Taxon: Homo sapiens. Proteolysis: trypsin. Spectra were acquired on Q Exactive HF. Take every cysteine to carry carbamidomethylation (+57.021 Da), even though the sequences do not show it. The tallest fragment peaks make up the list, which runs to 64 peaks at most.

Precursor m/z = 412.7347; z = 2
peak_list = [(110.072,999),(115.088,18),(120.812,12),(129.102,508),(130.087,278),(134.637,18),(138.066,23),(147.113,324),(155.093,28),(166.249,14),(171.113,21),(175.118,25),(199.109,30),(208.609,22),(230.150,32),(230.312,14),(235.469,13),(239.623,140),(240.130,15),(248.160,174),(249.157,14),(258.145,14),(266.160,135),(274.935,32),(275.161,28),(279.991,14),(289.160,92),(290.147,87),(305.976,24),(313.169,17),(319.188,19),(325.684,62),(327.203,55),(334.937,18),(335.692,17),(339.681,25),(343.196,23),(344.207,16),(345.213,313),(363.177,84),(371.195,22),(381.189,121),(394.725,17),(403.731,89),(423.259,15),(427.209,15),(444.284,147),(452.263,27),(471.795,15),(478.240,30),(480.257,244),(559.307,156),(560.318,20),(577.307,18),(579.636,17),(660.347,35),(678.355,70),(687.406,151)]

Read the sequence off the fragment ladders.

The precursor at m/z 412.7347, charge 2+, has a neutral mass of 823.455 Da.

Series: y; read from: C-terminus; start: water plus a proton (19.018):
y1 147.113: +128.095 = K
y2 248.160: +101.047 = T
y3 345.213: +97.053 = P
y4 444.284: +99.071 = V
y5 559.307: +115.023 = D
y6 687.406: +128.099 = K
Subtract the last y ion from the whole peptide (MH+): 137.06 = H

Start at 1.007 (a proton) and follow the b series from the N-terminus:
b2 266.160: +265.153 = tentatively H + K, order unknown
b3 381.189: +115.029 = D
b4 480.257: +99.068 = V
b5 577.307: +97.050 = P
b6 678.355: +101.048 = T
Going from the last b ion to the whole peptide (MH+ minus water): 128.10 = K

Match: HKDVPTK, calculated mass 823.455 Da.

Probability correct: 99%
Fragment ions:
147.113  y1
248.160  y2
345.213  y3
444.284  y4
559.307  y5
687.406  y6
344.207  y6(2+)
266.160  b2
381.189  b3
480.257  b4
577.307  b5
289.160  b5(2+)
678.355  b6
339.681  b6(2+)
129.102  y1-H2O
130.087  y1-NH3
230.150  y2-H2O
327.203  y3-H2O
335.692  y6-NH3(2+)
363.177  b3-H2O
660.347  b6-H2O
452.263  a4
403.731  precursor-H2O(2+)
171.113  internal PT-CO
199.109  internal PT
343.196  internal KDV
110.072  H immonium